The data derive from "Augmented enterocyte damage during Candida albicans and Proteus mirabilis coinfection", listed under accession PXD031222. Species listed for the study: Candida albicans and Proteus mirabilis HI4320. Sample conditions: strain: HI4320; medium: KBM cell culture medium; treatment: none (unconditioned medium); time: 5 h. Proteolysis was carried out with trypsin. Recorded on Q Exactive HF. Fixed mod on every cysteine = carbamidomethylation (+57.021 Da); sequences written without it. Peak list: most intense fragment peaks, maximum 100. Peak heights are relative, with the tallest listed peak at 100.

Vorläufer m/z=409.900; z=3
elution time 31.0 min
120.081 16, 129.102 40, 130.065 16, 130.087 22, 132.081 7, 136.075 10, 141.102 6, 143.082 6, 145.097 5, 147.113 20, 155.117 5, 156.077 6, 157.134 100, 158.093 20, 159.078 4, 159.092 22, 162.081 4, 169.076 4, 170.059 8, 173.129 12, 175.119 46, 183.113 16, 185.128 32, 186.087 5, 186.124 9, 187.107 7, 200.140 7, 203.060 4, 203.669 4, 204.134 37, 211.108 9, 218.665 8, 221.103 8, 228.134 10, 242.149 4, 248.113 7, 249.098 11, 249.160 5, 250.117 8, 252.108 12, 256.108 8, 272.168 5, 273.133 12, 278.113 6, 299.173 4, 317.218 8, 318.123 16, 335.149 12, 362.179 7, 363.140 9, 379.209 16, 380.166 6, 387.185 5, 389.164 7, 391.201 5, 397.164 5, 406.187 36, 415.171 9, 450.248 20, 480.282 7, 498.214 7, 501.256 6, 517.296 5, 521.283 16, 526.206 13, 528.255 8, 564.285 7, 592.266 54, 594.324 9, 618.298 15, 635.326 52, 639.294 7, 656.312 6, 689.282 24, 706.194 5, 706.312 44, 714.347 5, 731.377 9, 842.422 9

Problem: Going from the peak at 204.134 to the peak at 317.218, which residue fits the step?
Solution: Gap: 113.084 | Match: leucine or isoleucine (L/I) | Residue mass: 113.084

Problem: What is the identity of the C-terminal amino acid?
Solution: K, that is, lysine.

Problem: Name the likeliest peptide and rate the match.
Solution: LAAIQHNYIGK
Probability correct: 0.99

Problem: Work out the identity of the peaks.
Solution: y1-H2O at 129.102 | y1-NH3 at 130.087 | Y immonium at 136.075 | y1 at 147.113 | a2 at 157.134 | b2 at 185.128 | y2-H2O at 186.124 | y2-NH3 at 187.107 | y2 at 204.134 | y3 at 317.218 | QHN internal at 380.166 | HNY internal at 415.171 | y4 at 480.282 | HNYI internal at 528.255 | y5 at 594.324 | y6 at 731.377 | y7-NH3 at 842.422
Further peaks fit a co-eluting peptide: ALNAAGFR (2+, m/z 410.23): y1 at 175.119 | b3 at 299.173 | y3 at 379.209 | y4 at 450.248 | y5 at 521.283 | y6 at 635.326